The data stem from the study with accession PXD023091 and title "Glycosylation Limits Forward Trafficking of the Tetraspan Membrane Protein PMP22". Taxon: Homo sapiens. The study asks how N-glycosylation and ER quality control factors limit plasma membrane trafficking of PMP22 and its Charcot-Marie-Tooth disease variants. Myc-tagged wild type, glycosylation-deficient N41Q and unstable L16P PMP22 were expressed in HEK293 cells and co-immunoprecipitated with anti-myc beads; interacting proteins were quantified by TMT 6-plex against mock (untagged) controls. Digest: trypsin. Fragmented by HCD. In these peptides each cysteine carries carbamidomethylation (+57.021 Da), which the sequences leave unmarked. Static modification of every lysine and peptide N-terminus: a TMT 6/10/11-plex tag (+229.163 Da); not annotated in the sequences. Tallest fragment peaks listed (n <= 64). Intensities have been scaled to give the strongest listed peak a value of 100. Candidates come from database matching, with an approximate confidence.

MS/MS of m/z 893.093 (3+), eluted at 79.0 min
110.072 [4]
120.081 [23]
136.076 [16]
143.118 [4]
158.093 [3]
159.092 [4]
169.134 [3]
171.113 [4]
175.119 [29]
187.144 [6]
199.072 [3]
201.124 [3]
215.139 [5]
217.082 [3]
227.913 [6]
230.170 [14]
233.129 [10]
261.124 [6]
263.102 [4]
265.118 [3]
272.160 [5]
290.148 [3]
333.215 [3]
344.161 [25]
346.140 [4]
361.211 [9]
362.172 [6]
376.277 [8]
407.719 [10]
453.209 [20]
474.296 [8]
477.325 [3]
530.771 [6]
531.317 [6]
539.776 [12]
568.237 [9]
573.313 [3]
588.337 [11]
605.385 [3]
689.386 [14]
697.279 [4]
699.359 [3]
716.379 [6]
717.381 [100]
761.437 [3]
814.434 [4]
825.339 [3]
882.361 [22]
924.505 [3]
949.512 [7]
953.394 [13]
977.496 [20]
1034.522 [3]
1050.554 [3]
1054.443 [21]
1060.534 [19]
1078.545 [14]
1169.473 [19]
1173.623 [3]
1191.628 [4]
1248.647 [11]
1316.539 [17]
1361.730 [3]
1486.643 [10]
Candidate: MIGGEPYTLGLFDTAGQEDYDR (prob. 0.99)
PTMs: only the fixed ones; Elemental formula: C115[13C]4H178N27[15N]O40S; Explained intensity: 86%; Neutral mass: 2676.257 Da; Peptide ends: one end was not made by the enzyme; Order taken from the database: none
Assigned peaks:
ion	m/z
immonium F	120.081
immonium Y	136.076
IG-28 internal	143.118
y1-17	158.093
IG internal	171.113
y1	175.119
TL-28 internal	187.144
DT-18 internal	199.072
TL internal	215.139
DT internal	217.082
intact tag	230.170
PY-28 internal	233.129
PY internal	261.124
FD internal	263.102
YT internal	265.118
TLG internal	272.160
y2	290.148
a1	333.215
PYT-18 internal	344.161
b1	361.211
PYT internal	362.172
y3	453.209
b2	474.296
b3	531.317
y4	568.237
b4	588.337
a5	689.386
y5	697.279
b5	717.381
b6	814.434
y6	825.339
y7	882.361
y8	953.394
b7	977.496
a8	1050.554
y9	1054.443
b8-18	1060.534
b8	1078.545
y10	1169.473
b9-18	1173.623
b9	1191.628
b10	1248.647
y11	1316.539
b11	1361.730
y13	1486.643